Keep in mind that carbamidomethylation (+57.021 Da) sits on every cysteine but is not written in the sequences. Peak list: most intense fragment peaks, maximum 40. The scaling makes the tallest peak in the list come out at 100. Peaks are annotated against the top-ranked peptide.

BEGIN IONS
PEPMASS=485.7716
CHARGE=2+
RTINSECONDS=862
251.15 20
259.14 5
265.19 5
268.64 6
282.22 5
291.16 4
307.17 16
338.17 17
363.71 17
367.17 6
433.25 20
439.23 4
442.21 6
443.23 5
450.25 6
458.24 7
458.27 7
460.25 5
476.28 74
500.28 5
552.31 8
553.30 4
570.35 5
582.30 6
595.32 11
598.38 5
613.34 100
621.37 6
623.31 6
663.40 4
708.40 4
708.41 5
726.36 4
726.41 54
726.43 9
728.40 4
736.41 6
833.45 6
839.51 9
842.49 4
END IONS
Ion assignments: 613.34 -> y5 | 476.28 -> y4 | 726.41 -> y6 | 251.15 -> internal-LH | 363.71 -> y6++ | 307.17 -> y5++ | 595.32 -> y5-H2O | 839.51 -> y7 | 458.27 -> y4-H2O | 582.30 -> b5 | 259.14 -> y2-NH3 | 708.41 -> y6-H2O
Peptide matches:
1. MILHSITR (0.99)
Modified residues: none
Elemental formula: C42H75N13O11S
Calculated mass: 969.5430 Da
Mass error: -14.7 ppm
Intensity explained: 65%
Bond coverage: 5 of 7
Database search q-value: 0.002

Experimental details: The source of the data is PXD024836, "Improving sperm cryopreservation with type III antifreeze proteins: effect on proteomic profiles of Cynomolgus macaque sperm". Washed sperm were sonicated in lysis buffer, and protein was quantified by BCA and digested with trypsin. Peptides were separated on a 25 cm C18 column with a nanoElute UHPLC and analysed label-free on a timsTOF Pro in PASEF mode. The protease here was trypsin. MS instrument: timsTOF Pro.